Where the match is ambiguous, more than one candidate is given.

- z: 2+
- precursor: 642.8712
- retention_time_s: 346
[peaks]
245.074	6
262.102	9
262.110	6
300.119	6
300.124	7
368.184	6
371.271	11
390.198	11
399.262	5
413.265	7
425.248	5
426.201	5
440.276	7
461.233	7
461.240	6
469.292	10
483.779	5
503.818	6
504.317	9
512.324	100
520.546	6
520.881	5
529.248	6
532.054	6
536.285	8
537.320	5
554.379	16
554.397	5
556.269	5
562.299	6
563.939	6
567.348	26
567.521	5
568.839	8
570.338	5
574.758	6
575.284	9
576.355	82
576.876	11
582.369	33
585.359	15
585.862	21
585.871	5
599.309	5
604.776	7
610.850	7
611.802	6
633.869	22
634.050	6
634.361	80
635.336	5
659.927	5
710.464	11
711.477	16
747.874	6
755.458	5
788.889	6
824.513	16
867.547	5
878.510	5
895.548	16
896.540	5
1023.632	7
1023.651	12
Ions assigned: 262.10 [y2 +QD]; 390.20 [y3 +K]; 461.23 [y4 +A]; 575.28 [y5 +N]; 469.29 [b4]; 582.37 [b5 +L]; 710.46 [b6 +K]; 824.51 [b7 +N]; 895.55 [b8 +A]; 1023.65 [b9 +K]; 512.32 [b9²⁺]; 576.36 [b10²⁺ +Q]; 245.07 [y2-NH3]; 878.51 [b8-NH3]; 503.82 [b9-NH3²⁺]; 567.35 [b10-H2O²⁺]; 554.38 [a5]; 867.55 [a8]; 633.87 [parent-H2O²⁺]; 634.36 [parent-NH3²⁺]
Possible peptides:
1) RLQALKNAKQD (99%)
Modifications: none
Monoisotopic mass: 1283.7310 Da
Protein: CAAX prenyl protease 1 homolog (Zmpste24, Q80W54)
Protein positions: 465-475
Neutral mass: 1283.728 Da
Order not fixed by the main ion series: R1-A4

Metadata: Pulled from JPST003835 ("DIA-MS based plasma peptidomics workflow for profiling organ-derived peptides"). In terms of species, the sample is from Mus musculus. Sample details: material: kidney; extract: endogenous peptide extract. No protease was used to prepare these peptides. Measured on timsTOF HT.